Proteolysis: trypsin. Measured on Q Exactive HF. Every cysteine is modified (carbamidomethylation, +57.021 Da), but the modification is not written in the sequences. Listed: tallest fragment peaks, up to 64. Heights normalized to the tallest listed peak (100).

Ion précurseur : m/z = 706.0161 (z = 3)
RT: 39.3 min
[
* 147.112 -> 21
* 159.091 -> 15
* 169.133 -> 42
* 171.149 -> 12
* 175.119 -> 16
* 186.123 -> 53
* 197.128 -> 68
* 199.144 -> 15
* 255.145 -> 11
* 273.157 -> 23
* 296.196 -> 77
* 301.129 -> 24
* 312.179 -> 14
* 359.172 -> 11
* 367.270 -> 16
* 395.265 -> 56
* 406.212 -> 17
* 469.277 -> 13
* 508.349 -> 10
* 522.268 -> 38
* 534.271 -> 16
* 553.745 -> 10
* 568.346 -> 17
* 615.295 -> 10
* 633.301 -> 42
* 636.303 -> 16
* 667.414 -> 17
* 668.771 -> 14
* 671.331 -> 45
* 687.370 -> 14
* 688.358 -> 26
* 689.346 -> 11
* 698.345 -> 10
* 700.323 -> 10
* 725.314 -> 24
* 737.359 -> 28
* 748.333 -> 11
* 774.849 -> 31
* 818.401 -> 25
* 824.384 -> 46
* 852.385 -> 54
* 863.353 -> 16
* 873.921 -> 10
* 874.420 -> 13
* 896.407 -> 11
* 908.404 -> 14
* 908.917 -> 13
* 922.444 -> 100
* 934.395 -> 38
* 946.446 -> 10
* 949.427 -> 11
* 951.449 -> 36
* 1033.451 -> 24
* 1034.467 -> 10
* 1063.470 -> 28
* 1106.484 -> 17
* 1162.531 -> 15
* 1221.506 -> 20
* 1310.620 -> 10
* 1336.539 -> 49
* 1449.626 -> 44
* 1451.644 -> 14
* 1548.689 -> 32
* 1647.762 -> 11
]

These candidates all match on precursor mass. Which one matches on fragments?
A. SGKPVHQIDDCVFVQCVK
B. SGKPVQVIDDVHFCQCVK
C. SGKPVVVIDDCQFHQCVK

C, namely SGKPVVVIDDCQFHQCVK. Number of matched b and y ions: 9 for A, 9 for B and 23 for C.

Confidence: 0.99
Fragment annotation: 147.112: y1, 255.145: b3-H2O, 273.157: b3, 296.196: internal PVV, 395.265: internal PVVV, 406.212: y3, 469.277: b5, 508.349: internal PVVVI, 534.271: y4, 553.745: y8++, 568.346: b6, 615.295: y15+++, 667.414: b7, 668.771: y10++, 671.331: y5, 725.314: y11++, 774.849: y12++, 818.401: y6, 824.384: y13++, 873.921: y14++, 874.420: y14++ isotope, 922.444: y15++, 946.446: y7, 1106.484: y8, 1221.506: y9, 1336.539: y10, 1449.626: y11, 1548.689: y12, 1647.762: y13
Probably co-isolated: DKIQQM[Oxidation]SSEVVDTNPYSR (3+, m/z 705.00): 175.119: y1, 522.268: y4, 737.359: y6, 852.385: y7, 951.449: y8, 1063.470: b9